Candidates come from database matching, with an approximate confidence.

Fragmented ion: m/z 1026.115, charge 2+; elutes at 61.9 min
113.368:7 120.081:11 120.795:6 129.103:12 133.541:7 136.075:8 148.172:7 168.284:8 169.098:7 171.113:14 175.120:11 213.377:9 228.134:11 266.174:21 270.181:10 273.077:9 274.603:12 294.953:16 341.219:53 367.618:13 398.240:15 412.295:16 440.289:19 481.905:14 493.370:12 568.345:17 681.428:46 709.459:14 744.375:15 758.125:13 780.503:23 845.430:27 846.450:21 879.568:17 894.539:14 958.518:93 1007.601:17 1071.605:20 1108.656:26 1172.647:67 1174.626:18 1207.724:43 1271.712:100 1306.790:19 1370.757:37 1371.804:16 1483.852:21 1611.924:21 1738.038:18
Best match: AVLGVQLVVTLLTATLM[+15.9949]HR 98%
Chemical formula: C92H163N25O25S
Calculated mass: 2050.1973 Da
Share of listed intensity explained: 66%
Protein: Transmembrane protein 161A (TMEM161A, Q9NX61)
Residues: 2-20
Taxon: Homo sapiens
Measured neutral mass: 2050.215 Da
Stretches of unproven order: A1-V2, L3-G4, A14-H18
Interpreted peaks: b(2) at 171.113, y(1) at 175.120, internal VQ at 228.134, internal VLG at 270.181, b(4) at 341.219, internal LGVQ at 398.240, a(5) at 412.295, b(5) at 440.289, b(6) at 568.345, b(7) at 681.428, y(6) at 744.375, b(8) at 780.503, y(7) at 845.430, b(9) at 879.568, y(8) at 958.518, y(9)-CH4SO at 1007.601, y(9) at 1071.605, y(10) at 1172.647, y(11)-CH4SO at 1207.724, y(11) at 1271.712, y(12)-CH4SO at 1306.790, y(13) at 1483.852, y(14) at 1611.924

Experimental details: The sample material stems from Homo sapiens. Peptides were produced with trypsin as the protease. Fragmentation by HCD.